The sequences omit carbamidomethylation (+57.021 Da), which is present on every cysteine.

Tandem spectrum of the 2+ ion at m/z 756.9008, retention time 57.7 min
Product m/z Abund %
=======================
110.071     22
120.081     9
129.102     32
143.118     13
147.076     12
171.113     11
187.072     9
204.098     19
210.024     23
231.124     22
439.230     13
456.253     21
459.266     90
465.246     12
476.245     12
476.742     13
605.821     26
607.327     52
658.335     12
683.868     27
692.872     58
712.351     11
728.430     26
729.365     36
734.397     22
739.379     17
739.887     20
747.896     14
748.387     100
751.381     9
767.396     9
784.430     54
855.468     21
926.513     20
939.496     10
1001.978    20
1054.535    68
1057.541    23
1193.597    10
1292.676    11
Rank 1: GLERMAAPIDRVGQ [0.99]
Error: -0.5 ppm
Intensity explained: 69%
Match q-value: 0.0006
Protein: Heterogeneous nuclear ribonucleoprotein M (HNRNPM, P52272)
Observed mass: 1511.787 Da
Cleavage: one end was not made by the enzyme
Stretches of unproven order: G1-L2, P8-I9
Fragment ions:
a2 143.118
y1 147.076
b2 171.113
y2-NH3 187.072
y2 204.098
b4-NH3 439.230
b4 456.253
y4 459.266
b11^2 605.821
y11^2 607.327
b6 658.335
b13^2 683.868
b7-NH3 712.351
b7 729.365
precursor-H2O^2 747.896
precursor-NH3^2 748.387
y7-NH3 767.396
y7 784.430
y8 855.468
y9 926.513
b9 939.496
b10 1054.535
y10 1057.541
b11-NH3 1193.597
b12-NH3 1292.676

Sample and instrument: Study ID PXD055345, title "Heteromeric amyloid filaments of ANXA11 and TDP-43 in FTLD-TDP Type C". Organism: Homo sapiens. The sample: material: prefrontal cortex, sarkosyl-insoluble filament extract; clinical group: FTLD-TDP type C; extract: sarkosyl-insoluble, chymotrypsin digest; fraction: 4. Digest: chymotrypsin. Note that the data were acquired on Q Exactive Plus with HCD fragmentation.